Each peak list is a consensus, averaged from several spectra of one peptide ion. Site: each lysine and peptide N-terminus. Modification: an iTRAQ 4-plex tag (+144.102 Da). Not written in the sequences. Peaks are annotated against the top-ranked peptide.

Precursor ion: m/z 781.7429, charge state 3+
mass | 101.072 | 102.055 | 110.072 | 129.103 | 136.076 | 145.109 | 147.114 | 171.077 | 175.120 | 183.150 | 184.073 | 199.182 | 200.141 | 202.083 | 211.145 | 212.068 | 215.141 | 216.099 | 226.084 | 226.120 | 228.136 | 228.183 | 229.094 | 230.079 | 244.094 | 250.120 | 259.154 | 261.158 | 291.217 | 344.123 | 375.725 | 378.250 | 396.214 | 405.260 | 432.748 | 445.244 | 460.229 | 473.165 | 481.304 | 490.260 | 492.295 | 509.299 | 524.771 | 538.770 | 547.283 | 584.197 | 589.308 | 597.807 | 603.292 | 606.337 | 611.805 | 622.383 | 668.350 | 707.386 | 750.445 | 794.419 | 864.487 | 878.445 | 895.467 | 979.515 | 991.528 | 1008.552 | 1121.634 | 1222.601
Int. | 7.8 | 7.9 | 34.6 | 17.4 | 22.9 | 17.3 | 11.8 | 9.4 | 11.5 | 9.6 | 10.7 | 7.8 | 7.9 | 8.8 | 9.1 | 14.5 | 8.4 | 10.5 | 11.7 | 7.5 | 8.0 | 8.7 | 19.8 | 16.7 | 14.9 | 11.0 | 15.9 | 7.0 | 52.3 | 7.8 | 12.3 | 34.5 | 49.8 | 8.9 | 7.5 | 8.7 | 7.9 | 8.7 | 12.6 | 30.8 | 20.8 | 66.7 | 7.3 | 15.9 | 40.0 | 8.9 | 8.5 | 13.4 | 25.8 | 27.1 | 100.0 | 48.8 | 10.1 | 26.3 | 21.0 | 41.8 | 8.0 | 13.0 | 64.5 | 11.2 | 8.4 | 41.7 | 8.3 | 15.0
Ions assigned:
y1 +K: 291.217
y2 +S: 378.250
y3 +N: 492.295
y4 +N: 606.337
y5 +T: 707.386
y6 +S: 794.419
y7 +T: 895.467
y8 +I: 1008.552
y9 +I: 1121.634
b1 +N: 259.154
b2 +H: 396.214
b3 +I: 509.299
b4 +I: 622.383
b5 +Q: 750.445
b5²⁺: 375.725
b6 +N: 864.487
b6²⁺: 432.748
b7 +D: 979.515
b7²⁺: 490.260
b8²⁺ +N: 547.283
b9 +E: 1222.601
b9²⁺: 611.805
b10²⁺ +I: 668.350
y4-NH3: 589.308
y7-NH3: 878.445
y8-NH3: 991.528
b8-NH3²⁺: 538.770
b9-NH3²⁺: 603.292
a3: 481.304
int. NS-H2O: 184.073
int. NS: 202.083
int. IT: 215.141
int. TN: 216.099
int. NE-H2O: 226.084
int. NN: 229.094
int. ND: 230.079
int. NE: 244.094
int. NDN: 344.123
int. NDNE: 473.165
imm(Q): 101.072
imm(E): 102.055
imm(H): 110.072
intact tag: 145.109
Leading candidate: NHIIQNDNEIITSTNNSK
Posterior probability: 99%
Lower-ranked matches: none close
Mods: only the fixed ones; Elemental formula: C92[13C]6H163N29[15N]2O35; Matched intensity: 82%; Stretches of unproven order: none

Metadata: Sample organism: Plasmodium falciparum. Tandem mass spectra were obtained by HCD.